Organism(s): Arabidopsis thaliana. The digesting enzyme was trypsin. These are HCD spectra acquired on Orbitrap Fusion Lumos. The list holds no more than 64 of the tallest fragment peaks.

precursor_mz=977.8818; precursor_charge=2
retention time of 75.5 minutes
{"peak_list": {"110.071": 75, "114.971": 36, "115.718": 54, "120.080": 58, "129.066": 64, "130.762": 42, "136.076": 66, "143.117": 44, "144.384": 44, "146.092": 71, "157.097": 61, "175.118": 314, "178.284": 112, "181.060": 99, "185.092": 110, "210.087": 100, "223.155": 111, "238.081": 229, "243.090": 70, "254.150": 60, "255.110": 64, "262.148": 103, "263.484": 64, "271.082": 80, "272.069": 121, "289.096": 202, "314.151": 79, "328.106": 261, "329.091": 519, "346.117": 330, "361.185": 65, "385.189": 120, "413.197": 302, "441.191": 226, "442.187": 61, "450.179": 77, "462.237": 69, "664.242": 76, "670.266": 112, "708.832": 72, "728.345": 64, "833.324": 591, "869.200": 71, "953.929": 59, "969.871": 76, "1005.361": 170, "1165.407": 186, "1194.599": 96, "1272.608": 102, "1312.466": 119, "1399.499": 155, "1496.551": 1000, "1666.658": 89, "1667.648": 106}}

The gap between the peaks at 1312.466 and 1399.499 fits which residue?
The spacing of 87.033 matches serine (S), whose residue mass is 87.032.

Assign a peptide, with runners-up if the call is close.
QC(+57.02)GLPSFC(+57.02)GDYGYC(+57.02)DR, probability 0.99

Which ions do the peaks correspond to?
120.08 is immonium F, 136.08 is immonium Y, 157.10 is internal PS-CO, 175.12 is y1, 185.09 is internal PS, 271.08 is b2-H2O, 272.07 is b2-NH3, 289.10 is b2, 328.11 is b3-H2O, 329.09 is b3-NH3, 346.12 is b3, 441.19 is b4-H2O, 450.18 is y3, 664.24 is internal PSFC(+57.02)GD, 670.27 is y5, 833.32 is y6, 1005.36 is y8, 1165.41 is y9, 1312.47 is y10, 1399.50 is y11, 1496.55 is y12, 1666.66 is y14, 1667.65 is y14 isotope

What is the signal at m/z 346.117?
The peak at m/z 346.117 is assigned to b3, which represents the first 3 residues (QCG), charge 1+.

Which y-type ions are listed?
y1, y3, y5, y6, y8, y9, y10, y11, y12 and y14.

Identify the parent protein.
EP1-like glycoprotein 2 (At1g78830, Q9ZVA2), residues 331 to 346 (not unique: other genes encoding it, 3).

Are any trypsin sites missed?
Missed sites: 0.